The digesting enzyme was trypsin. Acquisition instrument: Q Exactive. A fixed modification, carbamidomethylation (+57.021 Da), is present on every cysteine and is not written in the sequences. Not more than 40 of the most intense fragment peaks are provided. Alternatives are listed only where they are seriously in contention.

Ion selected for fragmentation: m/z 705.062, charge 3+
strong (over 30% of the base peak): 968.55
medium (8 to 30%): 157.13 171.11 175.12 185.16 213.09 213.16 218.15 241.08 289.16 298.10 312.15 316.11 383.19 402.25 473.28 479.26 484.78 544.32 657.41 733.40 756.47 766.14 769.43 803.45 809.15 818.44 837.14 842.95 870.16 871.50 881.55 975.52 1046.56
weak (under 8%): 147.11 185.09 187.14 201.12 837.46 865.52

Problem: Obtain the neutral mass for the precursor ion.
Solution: The neutral mass is 2112.164 Da, from (m/z − 1.00728) × 3.

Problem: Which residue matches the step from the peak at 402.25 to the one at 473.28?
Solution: Between the peaks lies a gap of 71.03, matching alanine (A), for which the residue mass is 71.04.

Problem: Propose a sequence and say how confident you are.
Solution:
* AVEKLEFSAAVPDVLAALGGR [high]

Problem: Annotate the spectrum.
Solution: 171.11 [b2+], 175.12 [y1+], 185.09 [internal-PD-CO], 185.16 [internal-VL-CO], 213.09 [internal-PD], 213.16 [internal-VL], 289.16 [y3+], 312.15 [internal-VPD], 383.19 [internal-AVPD], 402.25 [y4+], 473.28 [y5+], 479.26 [b9-H2O++], 484.78 [y10++], 544.32 [y6+], 657.41 [y7+], 756.47 [y8+], 871.50 [y9+], 968.55 [y10+], 975.52 [b9+], 1046.56 [b10+]

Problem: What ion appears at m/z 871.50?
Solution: mz=871.50; ion=y9+; description=the last 9 residues (DVLAALGGR), charge 1+

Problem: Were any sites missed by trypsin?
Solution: 1 found, after K4.

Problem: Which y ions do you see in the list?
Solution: y1, y3, y4, y5, y6, y7, y8, y9 and y10.

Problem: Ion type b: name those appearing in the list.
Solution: b2, b9 and b10.